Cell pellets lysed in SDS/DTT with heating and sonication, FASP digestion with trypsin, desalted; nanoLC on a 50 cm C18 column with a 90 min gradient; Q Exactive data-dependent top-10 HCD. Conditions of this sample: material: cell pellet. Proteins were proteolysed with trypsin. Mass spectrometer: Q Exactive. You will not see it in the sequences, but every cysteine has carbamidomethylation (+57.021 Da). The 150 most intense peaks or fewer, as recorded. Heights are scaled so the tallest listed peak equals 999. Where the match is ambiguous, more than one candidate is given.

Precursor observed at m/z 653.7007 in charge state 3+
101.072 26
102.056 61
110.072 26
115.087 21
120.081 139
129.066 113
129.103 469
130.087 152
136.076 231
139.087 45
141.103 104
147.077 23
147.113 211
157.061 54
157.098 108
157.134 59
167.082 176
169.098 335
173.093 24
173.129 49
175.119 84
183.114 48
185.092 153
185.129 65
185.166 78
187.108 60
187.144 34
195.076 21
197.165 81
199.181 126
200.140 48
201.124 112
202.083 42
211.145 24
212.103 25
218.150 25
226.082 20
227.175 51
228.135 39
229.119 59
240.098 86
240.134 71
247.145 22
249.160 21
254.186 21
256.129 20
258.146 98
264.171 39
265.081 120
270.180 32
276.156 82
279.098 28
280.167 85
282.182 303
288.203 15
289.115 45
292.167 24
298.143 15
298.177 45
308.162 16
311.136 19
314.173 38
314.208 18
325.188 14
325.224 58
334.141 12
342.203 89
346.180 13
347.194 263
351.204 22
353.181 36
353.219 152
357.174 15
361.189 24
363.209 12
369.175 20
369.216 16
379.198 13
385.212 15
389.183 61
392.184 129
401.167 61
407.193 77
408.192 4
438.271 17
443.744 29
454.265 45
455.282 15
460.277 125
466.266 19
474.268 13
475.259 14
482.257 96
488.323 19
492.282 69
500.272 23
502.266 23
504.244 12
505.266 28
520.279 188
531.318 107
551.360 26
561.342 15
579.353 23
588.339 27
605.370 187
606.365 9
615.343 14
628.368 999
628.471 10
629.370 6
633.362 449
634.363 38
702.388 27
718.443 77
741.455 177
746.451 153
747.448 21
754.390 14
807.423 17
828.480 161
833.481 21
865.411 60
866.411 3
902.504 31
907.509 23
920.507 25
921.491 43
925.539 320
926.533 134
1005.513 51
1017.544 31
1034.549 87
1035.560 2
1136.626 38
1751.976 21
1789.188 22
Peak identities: 147.113 y1 +K, 276.156 y2 +E, 347.194 y3 +A, 460.277 y4 +I, 531.318 y5 +A, 628.368 y6 +P, 741.455 y7 +L, 828.480 y8 +S, 925.539 y9 +P, 292.167 b2 +KY, 407.193 b3 +D, 520.279 b4 +L, 633.362 b5 +I, 746.451 b6 +I, 833.481 b7 +S, 920.507 b8 +S, 1034.549 b9 +N, 129.103 y1-H2O, 130.087 y1-NH3, 258.146 y2-H2O, 454.265 y9-H2O(2+), 389.183 b3-H2O, 502.266 b4-H2O, 902.504 b8-H2O, 264.171 a2, 379.198 a3, 492.282 a4, 605.370 a5, 141.103 int(PA-CO), 157.098 int(PS-CO), 157.134 int(AI-CO), 167.082 int(PS-H2O), 169.098 int(PA), 173.129 int(IS-CO), 183.114 int(IS-H2O), 185.092 int(PS), 185.129 int(AI), 199.181 int(LI-CO), 201.124 int(IS), 202.083 int(SN), 211.145 int(LP), 212.103 int(NP), 227.175 int(LI), 229.119 int(DL), 279.098 int(YD), 280.167 int(PSL-H2O), 282.182 int(LPA), 289.115 int(SSN), 298.177 int(PSL), 314.173 int(IAE), 314.208 int(IIS), 342.203 int(DLI), 353.219 int(PAIA), 369.216 int(SLPA), 385.212 int(AIAE), 392.184 int(YDL), 466.266 int(PSLPA), 505.266 int(YDLI), 579.353 int(PSLPAI), 102.056 imm. E, 136.076 imm. Y, 408.192 b3 iso1, 629.370 y6 iso1, 634.363 b5 iso1, 747.448 b6 iso1, 1035.560 b9 iso1
Potential peptides:
#1 KYDLIISSNPSLPAIAEK [confident]
PTMs: none | Calculated monoisotopic mass: 1958.0724 Da | Error: +4.0 ppm | Share of listed intensity explained: 74% | Bonds covered: 16 of 17 | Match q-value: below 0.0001 | Observed mass: 1958.080 Da | Order taken from the database: K1-Y2